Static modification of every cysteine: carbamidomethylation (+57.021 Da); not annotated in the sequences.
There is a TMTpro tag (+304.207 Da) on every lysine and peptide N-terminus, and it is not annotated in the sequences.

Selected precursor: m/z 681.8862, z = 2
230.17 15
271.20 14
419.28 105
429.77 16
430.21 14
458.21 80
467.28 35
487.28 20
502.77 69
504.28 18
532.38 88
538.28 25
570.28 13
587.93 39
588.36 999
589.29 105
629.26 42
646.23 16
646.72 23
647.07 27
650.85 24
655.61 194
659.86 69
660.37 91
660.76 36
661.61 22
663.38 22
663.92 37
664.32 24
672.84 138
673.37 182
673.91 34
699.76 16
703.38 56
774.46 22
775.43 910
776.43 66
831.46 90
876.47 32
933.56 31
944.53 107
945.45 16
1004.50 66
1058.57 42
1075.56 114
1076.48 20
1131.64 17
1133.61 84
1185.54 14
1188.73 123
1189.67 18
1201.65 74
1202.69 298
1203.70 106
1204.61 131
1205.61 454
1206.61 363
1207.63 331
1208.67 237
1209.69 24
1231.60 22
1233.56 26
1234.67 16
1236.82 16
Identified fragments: 487.28 -> y5, 588.36 -> y6 +T, 703.38 -> y7 +D, 831.46 -> y8 +Q, 944.53 -> y9 +I, 419.28 -> b1 +N, 532.38 -> b2 +I, 660.37 -> b3 +Q, 775.43 -> b4 +D, 876.47 -> b5 +T, 933.56 -> b6 +G, 1004.50 -> b7 +A, 1075.56 -> b8 +A, 1188.73 -> b9 +L, 1058.57 -> b8-NH3, 672.84 -> parent-H2O²⁺, 589.29 -> y6 isotope, 776.43 -> b4 isotope, 945.45 -> y9 isotope, 1076.48 -> b8 isotope, 1189.67 -> b9 isotope
Match: NIQDTGAALR 99%
Modified residues: only the fixed ones; Formula: C51[13C]7H100N16[15N]2O19; Error: -0.7 ppm; Intensity explained: 49%; Bond coverage: 9 of 9; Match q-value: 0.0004; Measured neutral mass: 1361.758 Da

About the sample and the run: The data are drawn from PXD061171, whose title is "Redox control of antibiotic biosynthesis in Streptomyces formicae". Sampled organism(s): Streptomyces formicae. Enzyme: trypsin. Measured on Orbitrap Eclipse (CID). Low-resolution MS/MS; allow 0.5 m/z on fragment masses.